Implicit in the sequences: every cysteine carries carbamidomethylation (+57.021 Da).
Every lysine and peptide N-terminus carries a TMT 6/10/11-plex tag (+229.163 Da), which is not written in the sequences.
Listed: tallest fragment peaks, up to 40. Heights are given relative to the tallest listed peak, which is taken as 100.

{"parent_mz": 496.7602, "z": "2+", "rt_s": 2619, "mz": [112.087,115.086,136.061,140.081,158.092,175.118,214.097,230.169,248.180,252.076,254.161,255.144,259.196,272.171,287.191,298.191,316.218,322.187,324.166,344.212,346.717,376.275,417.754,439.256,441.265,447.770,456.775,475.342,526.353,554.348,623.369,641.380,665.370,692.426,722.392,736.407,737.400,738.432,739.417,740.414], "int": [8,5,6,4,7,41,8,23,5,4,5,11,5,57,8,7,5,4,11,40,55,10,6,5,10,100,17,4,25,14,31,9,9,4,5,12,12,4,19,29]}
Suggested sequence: GGPLS(ph)PR [confident]
Modifications: phosphorylation on S5 | Elemental formula: C37[13C]4H71N11[15N]O14P | Theoretical neutral mass: 991.5055 Da | Matched intensity: 60% | Bond coverage: 6 of 6 | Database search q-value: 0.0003 | Organism: Homo sapiens | Observed mass: 991.506 Da
Explained peaks:
- 175.12: y1
- 272.17: y2
- 287.19: b1
- 344.21: b2
- 441.27: b3
- 554.35: b4
- 158.09: y1-NH3
- 254.16: y2-H2O
- 255.14: y2-NH3
- 623.37: b5-H3PO4
- 259.20: a1
- 316.22: a2
- 526.35: a4
- 447.77: precursor-H3PO4 2+
- 112.09: immonium R-NH3
- 230.17: whole tag

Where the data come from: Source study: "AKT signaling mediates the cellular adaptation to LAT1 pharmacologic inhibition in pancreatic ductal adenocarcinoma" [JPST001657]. Biological source: Homo sapiens. For digestion, trypsin was used. Acquisition instrument: Q Exactive.